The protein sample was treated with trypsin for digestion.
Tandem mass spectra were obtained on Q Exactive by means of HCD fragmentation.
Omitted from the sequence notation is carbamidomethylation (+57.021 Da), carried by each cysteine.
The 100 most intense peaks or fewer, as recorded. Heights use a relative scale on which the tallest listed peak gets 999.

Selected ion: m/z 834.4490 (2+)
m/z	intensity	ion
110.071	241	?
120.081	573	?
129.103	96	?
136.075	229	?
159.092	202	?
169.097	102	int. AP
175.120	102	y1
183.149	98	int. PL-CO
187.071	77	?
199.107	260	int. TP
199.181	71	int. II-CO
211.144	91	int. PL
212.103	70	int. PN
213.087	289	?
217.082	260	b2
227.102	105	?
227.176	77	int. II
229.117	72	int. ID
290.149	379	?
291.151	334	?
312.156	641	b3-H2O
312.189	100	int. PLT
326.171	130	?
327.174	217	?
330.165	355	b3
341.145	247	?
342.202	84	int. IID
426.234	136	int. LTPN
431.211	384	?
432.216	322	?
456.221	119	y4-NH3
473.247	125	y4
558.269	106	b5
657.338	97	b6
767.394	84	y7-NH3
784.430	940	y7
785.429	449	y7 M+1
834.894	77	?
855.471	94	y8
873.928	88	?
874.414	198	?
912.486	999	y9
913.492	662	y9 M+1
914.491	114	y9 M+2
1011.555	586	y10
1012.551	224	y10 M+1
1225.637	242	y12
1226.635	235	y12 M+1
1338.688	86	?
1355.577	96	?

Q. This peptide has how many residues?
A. Residues: 16.

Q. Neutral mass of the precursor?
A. A neutral mass of 1666.883 Da follows from (m/z − 1.00728) × 2.

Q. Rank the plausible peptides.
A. DTIIDVVGAPLTPNSR - very high

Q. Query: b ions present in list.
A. b2, b3, b5 and b6.